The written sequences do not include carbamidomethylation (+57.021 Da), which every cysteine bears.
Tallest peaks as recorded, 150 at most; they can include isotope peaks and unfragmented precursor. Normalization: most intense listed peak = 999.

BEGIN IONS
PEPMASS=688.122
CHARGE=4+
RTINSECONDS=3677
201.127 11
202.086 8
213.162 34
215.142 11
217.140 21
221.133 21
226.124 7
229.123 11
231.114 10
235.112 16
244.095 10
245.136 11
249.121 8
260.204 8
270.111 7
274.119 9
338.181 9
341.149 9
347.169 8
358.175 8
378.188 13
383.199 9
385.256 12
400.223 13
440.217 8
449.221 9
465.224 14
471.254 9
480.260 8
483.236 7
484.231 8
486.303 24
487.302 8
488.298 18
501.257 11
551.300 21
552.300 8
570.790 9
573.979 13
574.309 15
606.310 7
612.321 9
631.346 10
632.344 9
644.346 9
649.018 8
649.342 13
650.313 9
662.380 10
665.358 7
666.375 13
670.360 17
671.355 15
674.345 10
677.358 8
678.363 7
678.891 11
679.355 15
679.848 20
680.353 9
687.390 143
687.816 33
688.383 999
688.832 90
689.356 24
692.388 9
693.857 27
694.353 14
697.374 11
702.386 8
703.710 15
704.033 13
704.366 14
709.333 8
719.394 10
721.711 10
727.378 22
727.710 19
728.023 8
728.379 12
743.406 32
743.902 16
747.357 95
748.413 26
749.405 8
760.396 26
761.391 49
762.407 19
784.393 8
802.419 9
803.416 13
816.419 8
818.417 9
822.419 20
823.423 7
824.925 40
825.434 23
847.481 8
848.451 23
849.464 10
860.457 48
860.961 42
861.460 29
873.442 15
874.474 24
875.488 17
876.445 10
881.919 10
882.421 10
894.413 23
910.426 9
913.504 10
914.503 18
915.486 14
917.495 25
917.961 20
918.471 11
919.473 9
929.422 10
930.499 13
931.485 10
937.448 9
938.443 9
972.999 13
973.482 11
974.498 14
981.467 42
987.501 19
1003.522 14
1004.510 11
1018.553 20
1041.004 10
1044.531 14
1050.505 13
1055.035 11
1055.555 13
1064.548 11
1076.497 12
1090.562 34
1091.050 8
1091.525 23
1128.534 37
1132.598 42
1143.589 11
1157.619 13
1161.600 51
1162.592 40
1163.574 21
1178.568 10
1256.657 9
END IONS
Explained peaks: 201.127 a2+; 229.123 b2+; 338.181 y2+; 358.175 int DK(+43.01)A; 383.199 b3-NH3+; 400.223 b3+; 471.254 b4+; 480.260 y4+; 551.300 y5+; 552.300 y5+ M+1; 570.790 y10-NH3++; 573.979 y15+++; 574.309 y15+++ M+1; 612.321 b16+++; 697.374 y12++; 703.710 y18+++; 727.378 y19+++; 727.710 y19+++ M+1; 760.396 y20+++; 803.416 y14-NH3++; 860.457 y15++; 860.961 y15++ M+1; 861.460 y15++ M+2; 915.486 y8+; 917.495 y16++; 917.961 b16++; 918.471 b16++ M+1; 972.999 y17-NH3++; 1044.531 y9+; 1055.035 y18++; 1090.562 y19++; 1157.619 y10+; 1256.657 y11+
Proposed sequence: IDK(+43.01)AVAFQNPQTHVIENLHAAAYR (0.90)
PTMs: carbamylation on K3 | Formula: C122H189N37O36 | Calculated monoisotopic mass: 2748.4096 Da | Share of listed intensity explained: 15% | Bonds covered: 15 of 23 | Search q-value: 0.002 | Source protein: Cytochrome b-c1 complex subunit 2, mitochondrial (UQCRC2, P22695) | Location: 160-183 | Species: Homo sapiens | Order taken from the database: I1-D2, F7-Q8, P10-T12, N17-H19, Y23-R24

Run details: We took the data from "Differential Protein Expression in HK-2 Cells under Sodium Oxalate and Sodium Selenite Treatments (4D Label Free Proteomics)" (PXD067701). Organism(s): Homo sapiens. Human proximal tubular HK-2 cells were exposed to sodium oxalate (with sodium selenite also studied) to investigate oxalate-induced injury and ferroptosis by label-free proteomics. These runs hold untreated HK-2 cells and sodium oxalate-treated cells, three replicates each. Conditions of this sample: strain: HK-2; material: cells; treatment: sodium oxalate. Protease: trypsin. MS/MS on Q Exactive, fragmentation by HCD.